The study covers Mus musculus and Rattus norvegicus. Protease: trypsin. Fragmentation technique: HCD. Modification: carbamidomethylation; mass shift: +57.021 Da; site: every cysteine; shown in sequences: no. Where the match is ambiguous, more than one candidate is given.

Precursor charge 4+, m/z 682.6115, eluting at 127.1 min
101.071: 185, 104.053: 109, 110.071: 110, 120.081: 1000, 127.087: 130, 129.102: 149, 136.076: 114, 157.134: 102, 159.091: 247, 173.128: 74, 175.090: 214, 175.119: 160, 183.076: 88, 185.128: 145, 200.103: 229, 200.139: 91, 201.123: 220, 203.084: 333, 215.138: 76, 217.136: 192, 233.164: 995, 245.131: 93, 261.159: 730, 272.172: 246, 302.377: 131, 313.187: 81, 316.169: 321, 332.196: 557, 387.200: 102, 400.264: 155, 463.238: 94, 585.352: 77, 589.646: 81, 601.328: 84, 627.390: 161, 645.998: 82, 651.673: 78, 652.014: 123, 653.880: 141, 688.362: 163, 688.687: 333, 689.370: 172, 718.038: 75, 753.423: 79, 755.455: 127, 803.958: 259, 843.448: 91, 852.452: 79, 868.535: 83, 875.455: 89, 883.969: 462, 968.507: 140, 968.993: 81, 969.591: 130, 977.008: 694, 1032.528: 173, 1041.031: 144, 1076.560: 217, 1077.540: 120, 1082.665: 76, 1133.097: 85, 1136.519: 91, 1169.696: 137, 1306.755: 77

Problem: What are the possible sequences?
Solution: FLAMLAQWCTQAHSLTLQNLKPR (confidence 99%)

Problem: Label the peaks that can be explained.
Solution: 101.071 immonium Q, 104.053 immonium M, 110.071 immonium H, 120.081 immonium F, 157.134 LA-CO internal, 159.091 immonium W, 173.128 SL-CO internal, 175.090 AM-CO internal, 175.119 y1, 185.128 LA internal, 200.103 AQ internal, 201.123 SL internal, 203.084 AM internal, 215.138 LT internal, 217.136 ML-CO internal, 233.164 a2, 245.131 ML internal, 261.159 b2, 272.172 y2, 313.187 LAQ internal, 316.169 LAM internal, 332.196 b3, 387.200 AMLA internal, 400.264 y3, 463.238 b4, 585.352 y10++, 589.646 y15+++, 627.390 y5, 651.673 y16+++, 652.014 y16+++ isotope, 653.880 y11++, 718.038 y18+++, 753.423 y13++, 755.455 y6, 803.958 y14++, 868.535 y7, 875.455 y15-NH3++, 883.969 y15++, 968.507 y16-NH3++, 968.993 y16-NH3++ isotope, 969.591 y8, 977.008 y16++, 1032.528 y17-NH3++, 1041.031 y17++, 1076.560 y18++, 1082.665 y9, 1133.097 y19++, 1169.696 y10, 1306.755 y11

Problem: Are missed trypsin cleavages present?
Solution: Zero.

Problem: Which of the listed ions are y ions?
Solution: y1, y2, y3, y5, y6, y7, y8, y9, y10, y11, y13, y14, y15, y16, y17, y18 and y19.

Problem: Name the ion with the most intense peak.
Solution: m/z 120.081 = immonium F; the immonium ion of phenylalanine.

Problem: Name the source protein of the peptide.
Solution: F-box only protein 41 (Fbxo41, Q6NS60, Mus musculus), residues 601 to 623 (shared; other genes: 1).